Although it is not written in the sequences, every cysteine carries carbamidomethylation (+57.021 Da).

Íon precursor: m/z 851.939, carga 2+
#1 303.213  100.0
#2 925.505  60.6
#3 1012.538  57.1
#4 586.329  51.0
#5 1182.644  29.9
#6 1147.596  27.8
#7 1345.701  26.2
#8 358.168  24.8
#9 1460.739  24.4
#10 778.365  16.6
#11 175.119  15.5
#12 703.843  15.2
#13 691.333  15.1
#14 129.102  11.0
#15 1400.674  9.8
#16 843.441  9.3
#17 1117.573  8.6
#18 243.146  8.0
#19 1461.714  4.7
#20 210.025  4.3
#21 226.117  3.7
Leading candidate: NKDYGLSPEIPADKR
Confidence: 0.99
Molecular formula: C74H119N21O25; Share of listed intensity explained: 88%; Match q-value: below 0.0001; Source protein: Nucleoid-associated protein PP_0973 (PP_0973, Q88P80); Location: 266-280; Organism: Pseudomonas putida
Ions assigned:
#1 303.213  100.0 y2
#2 925.505  60.6 y8
#3 1012.538  57.1 y9
#4 586.329  51.0 y5
#5 1182.644  29.9 y11
#6 1147.596  27.8 unassigned
#7 1345.701  26.2 y12
#8 358.168  24.8 b3
#9 1460.739  24.4 y13
#10 778.365  16.6 b7
#11 175.119  15.5 y1
#12 703.843  15.2 unassigned
#13 691.333  15.1 b6
#14 129.102  11.0 unassigned
#15 1400.674  9.8 b13
#16 843.441  9.3 prec-NH3++
#17 1117.573  8.6 b10
#18 243.146  8.0 b2
#19 1461.714  4.7 unassigned
#20 210.025  4.3 unassigned
#21 226.117  3.7 b2-NH3

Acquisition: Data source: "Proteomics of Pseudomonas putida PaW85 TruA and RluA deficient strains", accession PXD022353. The specimen is from Pseudomonas putida KT2440. Sample details: strain: PaW85 (KT2440 isogenic); material: whole cells; genotype: rluA deletion; medium: M9 glucose + casamino acids; time: mid-log phase. Protein cleavage by trypsin. Measured on LTQ Orbitrap XL.